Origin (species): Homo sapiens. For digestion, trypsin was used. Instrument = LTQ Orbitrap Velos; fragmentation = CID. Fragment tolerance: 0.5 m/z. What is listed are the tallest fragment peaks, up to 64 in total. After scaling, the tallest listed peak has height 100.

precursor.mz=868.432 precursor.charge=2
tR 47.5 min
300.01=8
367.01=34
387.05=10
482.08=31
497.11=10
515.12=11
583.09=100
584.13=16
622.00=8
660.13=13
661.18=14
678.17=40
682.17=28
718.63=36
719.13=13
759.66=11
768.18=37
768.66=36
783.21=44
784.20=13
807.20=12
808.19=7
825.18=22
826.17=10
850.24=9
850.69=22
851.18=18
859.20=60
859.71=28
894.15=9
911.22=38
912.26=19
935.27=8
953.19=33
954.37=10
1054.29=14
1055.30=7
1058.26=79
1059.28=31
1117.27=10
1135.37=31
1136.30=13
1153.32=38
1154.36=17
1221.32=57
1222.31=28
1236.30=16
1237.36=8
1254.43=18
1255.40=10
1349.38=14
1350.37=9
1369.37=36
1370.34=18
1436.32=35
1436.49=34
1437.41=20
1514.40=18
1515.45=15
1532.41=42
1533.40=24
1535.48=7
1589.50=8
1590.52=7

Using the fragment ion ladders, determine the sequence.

Neutral mass 1734.849 Da (precursor m/z 868.432, 2+).

The y series goes from the C-terminus, and its starting value is water plus a proton (19.018):
y? 367.01: +347.99 = an unresolved gap
y? 482.08: +115.07 = D
y? 583.09: +101.01 = T
y? 682.17: +99.08 = V
y? 783.21: +101.04 = T
y? 911.22: +128.01 = K/Q
y? 1058.26: +147.04 = F
y? 1221.32: +163.06 = Y
y? 1349.38: +128.06 = K/Q
y? 1436.32: +86.94 = S
y? 1535.48: +99.16 = V
From: last y ion; to: whole peptide (MH+); difference: 200.38 = a gap, perhaps A + E, or C + P, or L/I + S, or T + V

For the b series, read from the N-terminus and start from a proton (1.007):
b? 300.01: +299.00 = a gap, perhaps L/I + W
b? 387.05: +87.04 = S
b? 515.12: +128.07 = K/Q
b? 678.17: +163.05 = Y
b? 825.18: +147.01 = F
b? 953.19: +128.01 = K/Q
b? 1054.29: +101.10 = T
b? 1153.32: +99.03 = V
b? 1254.43: +101.11 = T
b? 1369.37: +114.94 = D
b? 1532.41: +163.04 = Y
b? 1589.50: +57.09 = G
Beyond the last b ion, up to the whole peptide (MH+, less water): 128.35 = K/Q

Reading, N- to C-terminus: {200.38}VS(K/Q)YF(K/Q)TVTDYG(K/Q) (unresolved stretches are given as masses).

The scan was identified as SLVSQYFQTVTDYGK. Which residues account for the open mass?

SL weighs 200.116, for the gap of 200.38.
The whole peptide comes to 1734.846 Da, against 1734.849 measured.

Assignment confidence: near certain, 99%
Peak labels:
y3 367.01
y4 482.08
y5 583.09
y6 682.17
y7 783.21
y8 911.22
y9 1058.26
y10 1221.32
y11 1349.38
y12 1436.32
y12++ 718.63
y13 1535.48
y13++ 768.18
b3 300.01
b4 387.05
b5 515.12
b6 678.17
b7 825.18
b8 953.19
b9 1054.29
b10 1153.32
b11 1254.43
b12 1369.37
b13 1532.41
b14 1589.50
y8-NH3 894.15
b5-H2O 497.11
b6-H2O 660.13
b6-NH3 661.18
b7-H2O 807.20
b8-H2O 935.27
b10-H2O 1135.37
p-H2O++ 859.20
y5 iso1 584.13
y7 iso1 784.20
b7 iso1 826.17
y8 iso1 912.26
b8 iso1 954.37
b9 iso1 1055.30
y9 iso1 1059.28
b10 iso1 1154.36
y10 iso1 1222.31
b11 iso1 1255.40
y11 iso1 1350.37
b12 iso1 1370.34
b13 iso1 1533.40
b14 iso1 1590.52